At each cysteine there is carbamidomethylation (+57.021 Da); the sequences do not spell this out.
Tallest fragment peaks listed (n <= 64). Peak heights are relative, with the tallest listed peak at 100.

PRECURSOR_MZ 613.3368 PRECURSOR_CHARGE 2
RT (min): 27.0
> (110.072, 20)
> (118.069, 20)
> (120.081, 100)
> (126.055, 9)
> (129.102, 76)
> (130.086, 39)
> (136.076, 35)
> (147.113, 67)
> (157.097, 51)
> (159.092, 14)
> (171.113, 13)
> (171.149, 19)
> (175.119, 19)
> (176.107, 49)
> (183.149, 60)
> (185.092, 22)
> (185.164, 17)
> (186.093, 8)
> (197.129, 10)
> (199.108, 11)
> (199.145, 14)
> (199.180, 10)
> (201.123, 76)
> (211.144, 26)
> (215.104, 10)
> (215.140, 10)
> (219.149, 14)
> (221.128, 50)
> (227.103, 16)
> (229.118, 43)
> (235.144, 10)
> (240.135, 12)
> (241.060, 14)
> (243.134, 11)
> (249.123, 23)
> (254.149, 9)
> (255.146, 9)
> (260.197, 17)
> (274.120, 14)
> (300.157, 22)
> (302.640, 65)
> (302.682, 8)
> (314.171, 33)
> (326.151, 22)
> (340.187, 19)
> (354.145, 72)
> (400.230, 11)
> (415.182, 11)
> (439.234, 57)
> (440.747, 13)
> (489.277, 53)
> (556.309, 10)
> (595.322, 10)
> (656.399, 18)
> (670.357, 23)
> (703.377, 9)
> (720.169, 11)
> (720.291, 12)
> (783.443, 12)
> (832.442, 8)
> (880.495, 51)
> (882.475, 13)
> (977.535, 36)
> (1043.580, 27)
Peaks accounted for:
m/z 147.113: y1 +K
m/z 670.357: y5
m/z 783.443: y6 +L
m/z 880.495: y7 +P
m/z 440.747: y7++
m/z 977.535: y8 +P
m/z 489.277: y8++
m/z 249.123: b2 +FT
m/z 556.309: b5 +PPL
m/z 703.377: b6 +F
m/z 129.102: y1-H2O
m/z 130.086: y1-NH3
m/z 221.128: a2
m/z 120.081: imm F
Putative peptide: FTPPLFTFQK
Assignment confidence: 99%
Modifications: none
Elemental formula: C62H88N12O14
Intensity explained: 34%
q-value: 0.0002

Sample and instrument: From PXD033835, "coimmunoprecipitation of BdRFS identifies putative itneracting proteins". In terms of species, the sample is from Brachypodium distachyon. Recorded for this sample: material: leaf; health: healthy; extract: co-immunoprecipitation eluate, in-gel trypsin digest. The protease here was trypsin. Recorded with HCD fragmentation (instrument: Q Exactive HF).